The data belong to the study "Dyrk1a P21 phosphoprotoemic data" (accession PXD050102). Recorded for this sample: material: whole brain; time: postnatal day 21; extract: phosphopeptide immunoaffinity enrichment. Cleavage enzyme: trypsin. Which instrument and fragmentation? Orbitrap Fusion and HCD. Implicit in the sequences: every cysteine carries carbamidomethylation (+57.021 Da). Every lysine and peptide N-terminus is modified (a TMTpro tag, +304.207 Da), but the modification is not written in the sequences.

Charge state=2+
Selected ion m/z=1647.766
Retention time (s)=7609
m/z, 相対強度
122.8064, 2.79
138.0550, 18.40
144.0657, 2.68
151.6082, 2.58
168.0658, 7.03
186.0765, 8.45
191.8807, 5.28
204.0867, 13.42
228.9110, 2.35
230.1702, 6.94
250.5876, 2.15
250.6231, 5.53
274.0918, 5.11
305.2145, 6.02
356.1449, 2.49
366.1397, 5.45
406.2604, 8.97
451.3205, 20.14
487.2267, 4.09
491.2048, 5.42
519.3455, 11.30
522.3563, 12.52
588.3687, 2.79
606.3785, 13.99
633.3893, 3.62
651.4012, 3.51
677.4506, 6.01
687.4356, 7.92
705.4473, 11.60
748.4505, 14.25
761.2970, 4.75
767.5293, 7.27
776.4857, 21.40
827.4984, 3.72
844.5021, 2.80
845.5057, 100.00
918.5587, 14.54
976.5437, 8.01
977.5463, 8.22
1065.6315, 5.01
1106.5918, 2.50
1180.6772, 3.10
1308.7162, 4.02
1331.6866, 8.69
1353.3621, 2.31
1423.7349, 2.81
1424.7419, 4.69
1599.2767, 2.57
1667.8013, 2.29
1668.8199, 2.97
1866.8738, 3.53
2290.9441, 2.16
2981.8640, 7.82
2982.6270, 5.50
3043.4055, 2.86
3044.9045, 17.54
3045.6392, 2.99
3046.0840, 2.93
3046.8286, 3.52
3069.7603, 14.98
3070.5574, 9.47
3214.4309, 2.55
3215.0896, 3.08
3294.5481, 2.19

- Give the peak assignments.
  451.3205 y1; 522.3563 y2; 651.4012 y3; 748.4505 y4; 845.5057 y5; 976.5437 y6; 1331.6866 y9; 406.2604 b1; 519.3455 b2; 606.3785 b3; 705.4473 b4; 776.4857 b5; 918.5587 b7; 1065.6315 b8; 1308.7162 b10; 1423.7349 b11; 1667.8013 b13; 633.3893 y3-18; 827.4984 y5-18; 588.3687 b3-18; 687.4356 b4-18; 677.4506 a4; 3294.5481 p; 356.1449 EPE internal; 305.2145 intact tag; 977.5463 y6 isotope; 1424.7419 b11 isotope

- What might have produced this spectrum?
  TLSVAAAFNEDEDS[Phospho]EPEEMPPEAK
Confidence in the match: 99%